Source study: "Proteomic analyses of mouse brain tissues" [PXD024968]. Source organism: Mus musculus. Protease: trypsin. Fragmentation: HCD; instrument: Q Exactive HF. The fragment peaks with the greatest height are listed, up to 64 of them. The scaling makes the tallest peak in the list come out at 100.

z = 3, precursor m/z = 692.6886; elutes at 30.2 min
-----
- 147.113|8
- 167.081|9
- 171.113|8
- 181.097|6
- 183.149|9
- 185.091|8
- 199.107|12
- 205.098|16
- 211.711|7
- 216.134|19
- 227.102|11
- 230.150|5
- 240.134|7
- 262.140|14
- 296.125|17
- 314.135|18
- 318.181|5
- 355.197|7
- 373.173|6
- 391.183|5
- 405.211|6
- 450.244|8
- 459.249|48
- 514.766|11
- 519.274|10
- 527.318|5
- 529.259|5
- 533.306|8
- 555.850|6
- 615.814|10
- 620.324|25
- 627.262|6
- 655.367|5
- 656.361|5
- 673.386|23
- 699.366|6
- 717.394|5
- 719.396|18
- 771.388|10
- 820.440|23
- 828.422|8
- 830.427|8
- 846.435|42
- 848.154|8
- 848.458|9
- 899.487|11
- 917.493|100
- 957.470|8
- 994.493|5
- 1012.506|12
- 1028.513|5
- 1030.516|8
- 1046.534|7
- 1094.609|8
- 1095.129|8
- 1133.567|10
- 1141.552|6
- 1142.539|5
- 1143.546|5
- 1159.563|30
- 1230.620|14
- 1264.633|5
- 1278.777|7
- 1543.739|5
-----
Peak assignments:
  917.493 y8+
  459.249 y8++
  846.435 b8+
  1159.563 b11+
  620.324 y5+
  820.440 y7+
  216.134 int. SK
  719.396 y6+
  314.135 int. PSE
  296.125 int. PSE-H2O
  205.098 b2+
  1230.620 y11+
  262.140 y2+
  199.107 int. PT
  1012.506 b10-H2O+
  899.487 y8-H2O+
  227.102 int. EP
  514.766 y9-H2O++
  1133.567 y10+
  519.274 y4+
  615.814 y11++
  167.081 int. PS-H2O
  185.091 int. PS
  828.422 b8-H2O+
  147.113 y1+
  171.113 int. GL
  1030.516 b10+
  533.306 b5+
  450.244 y8-H2O++
  1046.534 y9+
  627.262 int. PSEPSE
  373.173 y3-H2O+
  181.097 int. PT-H2O
  1141.552 b11-H2O+
  405.211 b4+
  391.183 y3+
  656.361 int. PTVTKE
  717.394 b7+
  527.318 int. PTVTK
  1543.739 y14+
  1143.546 b11-NH3+ isotope
  318.181 b3+
  230.150 int. TK
  1142.539 b11-NH3+
Call: FGLSKPSEPSEPTVTKEDK
Est. probability: 99%
Modified residues: none; Calculated mass: 2075.0423 Da; Precursor mass error: +0.8 ppm; Explained intensity: 80%; Cleavages seen: 16 of 18; Source protein: Titin (Ttn, A2ASS6); Residues: 32989-33007; Organism: Mus musculus; Measured neutral mass: 2075.044 Da; Order not shown by the fragments: F1-G2, P6-S7